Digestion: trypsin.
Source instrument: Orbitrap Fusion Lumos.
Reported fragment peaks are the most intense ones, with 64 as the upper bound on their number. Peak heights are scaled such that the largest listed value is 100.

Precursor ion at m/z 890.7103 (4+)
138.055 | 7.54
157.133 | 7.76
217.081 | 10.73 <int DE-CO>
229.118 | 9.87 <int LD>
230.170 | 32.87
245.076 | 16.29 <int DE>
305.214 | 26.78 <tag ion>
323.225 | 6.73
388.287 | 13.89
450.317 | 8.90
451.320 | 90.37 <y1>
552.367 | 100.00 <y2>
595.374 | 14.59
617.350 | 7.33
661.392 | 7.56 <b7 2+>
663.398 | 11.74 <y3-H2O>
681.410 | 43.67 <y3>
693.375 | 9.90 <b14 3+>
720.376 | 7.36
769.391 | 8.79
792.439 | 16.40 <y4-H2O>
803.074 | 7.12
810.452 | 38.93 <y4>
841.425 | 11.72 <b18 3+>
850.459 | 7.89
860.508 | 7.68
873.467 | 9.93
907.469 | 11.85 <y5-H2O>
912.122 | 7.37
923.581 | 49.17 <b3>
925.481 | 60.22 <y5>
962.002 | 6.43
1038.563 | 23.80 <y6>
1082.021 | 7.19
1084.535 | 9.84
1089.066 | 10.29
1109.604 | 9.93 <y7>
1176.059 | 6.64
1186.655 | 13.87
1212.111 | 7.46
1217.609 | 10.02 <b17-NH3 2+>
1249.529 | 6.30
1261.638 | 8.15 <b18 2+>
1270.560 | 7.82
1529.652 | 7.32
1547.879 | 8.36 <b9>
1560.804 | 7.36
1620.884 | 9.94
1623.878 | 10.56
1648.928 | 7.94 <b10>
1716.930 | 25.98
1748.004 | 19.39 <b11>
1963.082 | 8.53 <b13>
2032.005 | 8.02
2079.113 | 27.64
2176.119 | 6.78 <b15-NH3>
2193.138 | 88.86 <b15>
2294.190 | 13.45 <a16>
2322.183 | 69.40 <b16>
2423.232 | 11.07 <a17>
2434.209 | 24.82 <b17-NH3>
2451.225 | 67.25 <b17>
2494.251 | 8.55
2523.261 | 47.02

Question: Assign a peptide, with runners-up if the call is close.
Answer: (tmtpro)-K(tmtpro)AN(deam)GNARPETVTNDDEEALDEETK(tmtpro)
Confidence: 98%

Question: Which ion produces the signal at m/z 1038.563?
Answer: That's y6 at m/z 1038.563, in other words the last 6 residues (LDEETK), charge 1+.